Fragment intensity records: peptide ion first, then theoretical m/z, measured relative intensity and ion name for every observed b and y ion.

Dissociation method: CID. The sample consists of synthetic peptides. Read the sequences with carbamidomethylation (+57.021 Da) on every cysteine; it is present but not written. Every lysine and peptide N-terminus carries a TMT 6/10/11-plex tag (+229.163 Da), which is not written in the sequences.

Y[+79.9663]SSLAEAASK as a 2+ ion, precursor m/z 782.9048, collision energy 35
376.276 230 y_1
463.308 999 y_2
473.200 120 b_1
534.345 190 y_3
560.232 40 b_2
605.382 350 y_4
647.264 50 b_3
734.425 899 y_5
760.348 330 b_4
805.462 280 y_6
831.385 200 b_5
918.546 80 y_7
960.428 330 b_6
1005.578 80 y_8
1031.465 210 b_7
1092.610 210 y_9
1102.502 889 b_8
1189.534 70 b_9

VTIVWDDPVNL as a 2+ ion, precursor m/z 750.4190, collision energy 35
246.145 48 y_2
430.286 95 b_2
442.266 238 y_4
543.370 380 b_3
557.293 190 y_5
642.439 999 b_4
672.320 190 y_6
828.518 380 b_5
858.399 285 y_7
943.545 333 b_6
957.468 190 y_8
1058.572 951 b_7
1070.552 95 y_9
1254.693 428 b_9

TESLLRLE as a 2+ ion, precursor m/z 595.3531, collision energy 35
261.145 40 y_2
331.218 60 b_1
365.727 10 y_6^2+
417.246 30 y_3
460.260 150 b_2
465.285 999 b_6^2+
521.827 180 b_7^2+
530.330 40 y_4
547.292 100 b_3
643.414 50 y_5
660.377 350 b_4
730.446 210 y_6
773.461 180 b_5
859.488 100 y_7

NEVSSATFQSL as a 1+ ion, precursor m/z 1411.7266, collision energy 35
473.256 681 b_2
572.324 863 b_3
659.356 590 b_4
746.388 545 b_5
817.425 908 b_6
918.473 999 b_7
1065.541 409 b_8
1068.521 45 y_10
1193.600 908 b_9
1280.632 318 b_10

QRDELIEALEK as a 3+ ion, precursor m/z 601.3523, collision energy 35
257.669 40 b_2^2+
309.705 30 y_3^2+
315.182 390 b_3^2+
358.229 30 b_1
376.276 549 y_1
379.703 300 b_4^2+
409.745 10 y_5^2+
436.245 260 b_5^2+
492.787 450 b_6^2+
505.318 819 y_2
514.330 20 b_2
522.829 10 y_7^2+
557.309 999 b_7^2+
587.350 40 y_8^2+
592.827 859 b_8^2+
618.402 420 y_3
629.357 40 b_3
644.864 40 y_9^2+
649.369 380 b_9^2+
689.440 569 y_4
713.891 330 b_10^2+
722.914 120 y_10^2+
758.399 30 b_4
818.482 290 y_5
871.484 80 b_5
931.566 50 y_6
984.568 70 b_6
1044.650 100 y_7
1113.610 50 b_7
1173.693 70 y_8
1184.647 50 b_8
1288.720 10 y_9
1297.731 10 b_9
1426.774 10 b_10

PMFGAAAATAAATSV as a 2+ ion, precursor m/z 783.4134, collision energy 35
377.203 45 y_4
448.240 45 y_5
458.263 45 b_2
519.277 341 y_6
605.332 45 b_3
620.325 114 y_7
662.353 23 b_4
691.362 114 y_8
733.390 999 b_5
762.399 91 y_9
804.428 45 b_6
833.436 23 y_10
875.465 182 b_7
946.502 91 b_8
1047.549 68 b_9
1108.563 68 y_13
1118.587 68 b_10
1189.624 68 b_11
1260.661 45 b_12

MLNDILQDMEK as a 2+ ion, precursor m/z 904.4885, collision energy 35
361.211 121 b_1
376.276 379 y_1
474.295 138 b_2
505.318 86 y_2
588.338 138 b_3
636.359 740 y_3
667.845 34 y_9^2+
703.365 999 b_4
751.386 224 y_4
816.449 500 b_5
879.444 190 y_5
929.533 190 b_6
992.528 344 y_6
1057.591 138 b_7
1105.612 534 y_7
1172.618 551 b_8
1220.639 103 y_8
1303.659 69 b_9
1334.682 155 y_9
1432.701 207 b_10
1447.766 155 y_10

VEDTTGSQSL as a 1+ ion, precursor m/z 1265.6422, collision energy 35
458.281 180 b_2
573.308 999 b_3
592.294 10 y_6
674.356 270 b_4
693.341 10 y_7
775.404 310 b_5
832.425 320 b_6
919.457 460 b_7
937.411 40 y_9
1047.516 959 b_8
1134.548 699 b_9

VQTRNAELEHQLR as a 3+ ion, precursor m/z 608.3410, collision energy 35
175.119 50 y_1
277.164 40 y_4^2+
288.203 40 y_2
329.239 80 b_1
357.727 170 b_4^2+
398.227 40 y_6^2+
414.748 90 b_5^2+
416.262 80 y_3
450.267 80 b_6^2+
457.297 120 b_2
462.749 10 y_7^2+
498.267 20 y_8^2+
514.788 400 b_7^2+
553.320 569 y_4
555.289 50 y_9^2+
558.345 90 b_3
571.330 100 b_8^2+
633.339 30 y_10^2+
635.851 999 b_9^2+
682.363 190 y_5
683.863 90 y_11^2+
704.381 509 b_10^2+
714.446 20 b_4
747.892 120 y_12^2+
768.410 629 b_11^2+
795.447 340 y_6
824.952 529 b_12^2+
899.526 10 b_6
924.490 70 y_7
995.527 80 y_8
1028.569 30 b_7
1109.570 90 y_9
1141.653 10 b_8
1270.695 60 b_9